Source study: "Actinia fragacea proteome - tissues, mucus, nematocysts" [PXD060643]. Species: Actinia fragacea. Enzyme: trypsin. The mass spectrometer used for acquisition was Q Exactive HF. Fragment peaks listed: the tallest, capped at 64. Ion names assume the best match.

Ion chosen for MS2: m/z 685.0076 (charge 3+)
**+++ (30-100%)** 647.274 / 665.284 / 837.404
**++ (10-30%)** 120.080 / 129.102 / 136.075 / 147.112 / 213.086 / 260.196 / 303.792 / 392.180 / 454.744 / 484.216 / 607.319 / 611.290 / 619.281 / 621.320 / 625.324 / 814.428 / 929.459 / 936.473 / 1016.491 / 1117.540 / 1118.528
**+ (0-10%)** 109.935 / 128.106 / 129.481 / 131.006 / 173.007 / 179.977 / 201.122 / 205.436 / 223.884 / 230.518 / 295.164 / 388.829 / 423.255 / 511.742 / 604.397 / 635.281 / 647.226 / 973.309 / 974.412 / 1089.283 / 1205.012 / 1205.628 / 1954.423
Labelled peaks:
- y1 +K, 147.112
- y2 +L, 260.196
- y3 +Y, 423.255
- y6 +YDI, 814.428
- y7 +D, 929.459
- y8 +S, 1016.491
- y9 +T, 1117.540
- b2 +VT, 201.122
- b6, 625.324
- b8 +PD, 837.404
- b9 +V, 936.473
- y1-H2O, 129.102
- b6-H2O, 607.319
- b12-H2O²⁺, 611.290
- YDI internal, 392.180
- Imm-Y, 136.075
Best match: VTSHSLPDVTSDYDIYLK - 99%
Formula: C92H141N21O32
Share of listed intensity explained: 36%
Backbone bonds with an ion: 10 of 17
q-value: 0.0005
Precursor neutral mass: 2052.001 Da